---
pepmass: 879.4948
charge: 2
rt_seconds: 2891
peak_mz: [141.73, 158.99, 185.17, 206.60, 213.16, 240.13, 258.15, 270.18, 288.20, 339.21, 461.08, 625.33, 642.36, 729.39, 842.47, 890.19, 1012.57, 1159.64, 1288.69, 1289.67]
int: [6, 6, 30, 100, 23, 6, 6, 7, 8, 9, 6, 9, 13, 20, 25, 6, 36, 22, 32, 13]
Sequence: VIGSIEFGILSPQEIR, probability 99%
PTMs: none
Molecular formula: C80H132N20O24
Calculated monoisotopic mass: 1756.9723 Da
Bond coverage: 9 of 15
Precursor neutral mass: 1756.975 Da
Residues the ladder does not order: V1-I2, S4-I5, G8-I9, P12-E14, I15-R16
Peak labels: y9+ 1012.57, y11+ 1288.69, a2+ 185.17, y7+ 842.47, b2+ 213.16, y10+ 1159.64, y6+ 729.39, y5+ 642.36, y5-NH3+ 625.33, b4-H2O+ 339.21, y2+ 288.20, b3+ 270.18, internal IGS 258.15, internal IGS-H2O 240.13

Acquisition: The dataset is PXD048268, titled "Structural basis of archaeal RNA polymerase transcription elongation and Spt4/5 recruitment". The sample under study is from Pyrococcus furiosus. Sample details: strain: HisOnly; material: His-tag affinity eluate from cell lysate; genotype: plasmid expressing 6xHis-tag only; treatment: pulldown bait: His-tag only (control); time: 12 hours growth; medium: half-strength SME with yeast extract, peptone, pyruvate; setting: 95 °C, anaerobic. Enzyme used for proteolysis: trypsin. Instrument for these spectra: Q Exactive HF.